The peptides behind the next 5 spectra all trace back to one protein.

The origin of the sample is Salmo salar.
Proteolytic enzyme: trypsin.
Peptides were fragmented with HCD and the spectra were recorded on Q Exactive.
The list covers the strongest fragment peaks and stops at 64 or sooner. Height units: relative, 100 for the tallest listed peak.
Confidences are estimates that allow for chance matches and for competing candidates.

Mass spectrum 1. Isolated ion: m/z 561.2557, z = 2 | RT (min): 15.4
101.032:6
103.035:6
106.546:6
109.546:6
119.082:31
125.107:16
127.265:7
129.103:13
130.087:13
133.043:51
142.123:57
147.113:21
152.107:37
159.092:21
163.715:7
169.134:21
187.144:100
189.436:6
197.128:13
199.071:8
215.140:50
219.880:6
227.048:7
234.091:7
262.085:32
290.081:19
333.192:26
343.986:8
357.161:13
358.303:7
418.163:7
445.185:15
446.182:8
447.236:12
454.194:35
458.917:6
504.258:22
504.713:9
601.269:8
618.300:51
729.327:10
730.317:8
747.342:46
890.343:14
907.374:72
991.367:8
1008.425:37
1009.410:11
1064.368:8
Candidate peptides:
1) LTC(+57.02)ENGNWK 99%
Labelled peaks: 129.103 [y1-H2O]; 130.087 [y1-NH3]; 133.043 [Imm-C(cam)]; 147.113 [y1]; 159.092 [Imm-W]; 187.144 [a2]; 197.128 [b2-H2O]; 215.140 [b2]; 234.091 [int. TC(+57.02)-CO]; 262.085 [int. TC(+57.02)]; 290.081 [int. C(+57.02)E]; 333.192 [y2]; 357.161 [b3-H2O]; 445.185 [y7-H2O^2]; 447.236 [y3]; 454.194 [y7^2]; 504.258 [y4]; 504.713 [y8^2]; 601.269 [y5-NH3]; 618.300 [y5]; 729.327 [y6-H2O]; 730.317 [y6-NH3]; 747.342 [y6]; 890.343 [y7-NH3]; 907.374 [y7]; 1008.425 [y8]

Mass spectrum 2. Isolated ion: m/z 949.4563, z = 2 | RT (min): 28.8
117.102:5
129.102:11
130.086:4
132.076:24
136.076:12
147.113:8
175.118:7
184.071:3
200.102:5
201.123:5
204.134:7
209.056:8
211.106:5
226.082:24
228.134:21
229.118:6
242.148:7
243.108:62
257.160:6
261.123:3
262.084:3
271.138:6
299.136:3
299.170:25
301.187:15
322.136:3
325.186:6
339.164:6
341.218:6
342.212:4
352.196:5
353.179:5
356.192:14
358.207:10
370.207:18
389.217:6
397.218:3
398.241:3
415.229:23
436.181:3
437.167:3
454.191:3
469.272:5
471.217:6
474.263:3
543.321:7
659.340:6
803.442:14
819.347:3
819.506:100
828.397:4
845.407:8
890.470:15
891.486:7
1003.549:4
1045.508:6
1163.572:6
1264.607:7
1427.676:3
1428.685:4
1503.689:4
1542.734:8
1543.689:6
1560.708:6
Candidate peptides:
1) NQIDYTC(+57.02)ISPYKGPGGK 99%
Labelled peaks: 129.102 [y1-H2O]; 130.086 [y1-NH3]; 136.076 [Imm-Y]; 147.113 [y1]; 204.134 [y2]; 226.082 [b2-NH3]; 243.108 [b2]; 339.164 [b3-NH3]; 356.192 [b3]; 358.207 [y4]; 389.217 [int. PYK]; 415.229 [y5]; 454.191 [b4-NH3]; 471.217 [b4]; 543.321 [y6]; 803.442 [y8]; 828.397 [y15^2]; 890.470 [y9]; 1003.549 [y10]; 1163.572 [y11]; 1427.676 [y13]; 1428.685 [y13 13C]; 1542.734 [y14]

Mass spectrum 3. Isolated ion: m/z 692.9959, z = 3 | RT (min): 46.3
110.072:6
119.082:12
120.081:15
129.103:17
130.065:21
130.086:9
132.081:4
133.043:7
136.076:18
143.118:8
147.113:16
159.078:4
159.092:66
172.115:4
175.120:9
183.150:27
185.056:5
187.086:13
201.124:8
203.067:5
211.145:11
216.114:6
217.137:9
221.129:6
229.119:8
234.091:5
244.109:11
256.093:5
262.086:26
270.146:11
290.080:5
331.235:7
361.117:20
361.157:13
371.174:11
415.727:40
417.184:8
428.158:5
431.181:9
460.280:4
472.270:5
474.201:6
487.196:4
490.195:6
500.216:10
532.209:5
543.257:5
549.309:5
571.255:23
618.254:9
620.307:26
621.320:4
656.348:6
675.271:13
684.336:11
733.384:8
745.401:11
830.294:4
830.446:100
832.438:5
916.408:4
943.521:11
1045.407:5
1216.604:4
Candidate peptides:
1) TC(+57.02)VEQGWDSALPIC(+57.02)EALK 99%
Labelled peaks: 129.103 [y1-H2O]; 130.086 [y1-NH3]; 133.043 [Imm-C(cam)]; 147.113 [y1]; 159.092 [Imm-W]; 183.150 [int. LP-CO]; 185.056 [int. DS-H2O]; 201.124 [int. VE-CO]; 203.067 [int. DS]; 211.145 [int. LP]; 216.114 [int. GW-CO]; 229.119 [int. VE]; 234.091 [a2]; 244.109 [int. GW]; 262.086 [b2]; 290.080 [int. C(+57.02)E]; 331.235 [y3]; 361.117 [int. C(+57.02)EA]; 361.157 [b3]; 371.174 [int. PIC(+57.02)]; 415.727 [y7^2]; 460.280 [y4]; 472.270 [y8^2]; 474.201 [int. IC(+57.02)EA]; 487.196 [int. QGWD]; 490.195 [b4]; 500.216 [int. PIC(+57.02)E]; 571.255 [int. PIC(+57.02)EA]; 618.254 [b5]; 620.307 [y5]; 675.271 [b6]; 684.336 [int. PIC(+57.02)EAL]; 733.384 [y6]; 830.446 [y7]; 943.521 [y8]; 1045.407 [b9-H2O]; 1216.604 [y11]

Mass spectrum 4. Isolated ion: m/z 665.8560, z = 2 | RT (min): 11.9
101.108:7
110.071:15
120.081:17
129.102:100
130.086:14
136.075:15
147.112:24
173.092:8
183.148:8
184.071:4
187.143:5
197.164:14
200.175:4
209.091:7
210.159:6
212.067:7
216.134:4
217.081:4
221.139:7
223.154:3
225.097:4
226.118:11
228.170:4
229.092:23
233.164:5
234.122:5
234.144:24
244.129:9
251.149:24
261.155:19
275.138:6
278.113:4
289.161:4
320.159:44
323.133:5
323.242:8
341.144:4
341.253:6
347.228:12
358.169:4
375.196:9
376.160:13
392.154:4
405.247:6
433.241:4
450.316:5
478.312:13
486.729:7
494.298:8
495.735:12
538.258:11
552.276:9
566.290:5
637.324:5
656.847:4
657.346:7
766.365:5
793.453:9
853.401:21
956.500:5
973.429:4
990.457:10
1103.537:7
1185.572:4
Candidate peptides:
1) KVLHSEVYNNK 99%
Labelled peaks: 101.108 [a1]; 110.071 [Imm-H]; 129.102 [y1-H2O]; 130.086 [y1-NH3]; 136.075 [Imm-Y]; 147.112 [y1]; 200.175 [a2]; 210.159 [b2-H2O]; 228.170 [b2]; 244.129 [y2-NH3]; 261.155 [y2]; 323.242 [b3-H2O]; 341.253 [b3]; 358.169 [y3-NH3]; 375.196 [y3]; 392.154 [int. YNN]; 450.316 [a4]; 478.312 [b4]; 486.729 [y8-H2O^2]; 495.735 [y8^2]; 538.258 [y4]; 552.276 [y9^2]; 637.324 [y5]; 656.847 [precursor-H2O^2]; 657.346 [precursor-NH3^2]; 766.365 [y6]; 793.453 [b7]; 853.401 [y7]; 973.429 [y8-NH3]; 990.457 [y8]; 1103.537 [y9]

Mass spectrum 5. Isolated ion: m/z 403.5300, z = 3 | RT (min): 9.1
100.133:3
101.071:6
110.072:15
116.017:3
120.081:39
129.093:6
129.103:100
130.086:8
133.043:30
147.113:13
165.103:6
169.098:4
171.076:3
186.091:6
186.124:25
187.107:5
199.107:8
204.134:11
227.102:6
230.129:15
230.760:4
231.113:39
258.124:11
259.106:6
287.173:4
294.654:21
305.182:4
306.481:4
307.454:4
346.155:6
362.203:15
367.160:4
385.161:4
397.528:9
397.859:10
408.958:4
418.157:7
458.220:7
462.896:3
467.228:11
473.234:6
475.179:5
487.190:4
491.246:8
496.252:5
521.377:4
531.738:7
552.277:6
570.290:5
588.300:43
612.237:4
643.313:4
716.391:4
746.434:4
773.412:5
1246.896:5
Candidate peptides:
1) QFC(+57.02)GKPEGTGK 99%
Labelled peaks: 101.071 [a1]; 120.081 [Imm-F]; 129.103 [y1-H2O]; 130.086 [y1-NH3]; 133.043 [Imm-C(cam)]; 147.113 [y1]; 186.124 [y2-H2O]; 187.107 [y2-NH3]; 199.107 [int. PE-CO]; 204.134 [y2]; 227.102 [int. PE]; 258.124 [b2-H2O]; 259.106 [b2-NH3]; 287.173 [y3-H2O]; 294.654 [y6^2]; 305.182 [y3]; 346.155 [int. C(+57.02)GK]; 362.203 [y4]; 397.528 [precursor-H2O^3]; 397.859 [precursor-H2O^3 13C]; 418.157 [b3-H2O]; 458.220 [y9-H2O^2]; 467.228 [y9^2]; 473.234 [y5-H2O]; 475.179 [b4-H2O]; 491.246 [y5]; 531.738 [b10^2]; 570.290 [y6-H2O]; 588.300 [y6]; 716.391 [y7]; 773.412 [y8]

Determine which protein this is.
Complement factor H (LOC106595673, A0ABM3CBC1).

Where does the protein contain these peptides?
TCVEQGWDSALPICEALK (130-147), KVLHSEVYNNK (531-541), LTCENGNWK (621-629), QFCGKPEGTGK (637-647), NQIDYTCISPYKGPGGK (663-679).

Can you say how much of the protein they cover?
66 of its 825 residues (8%).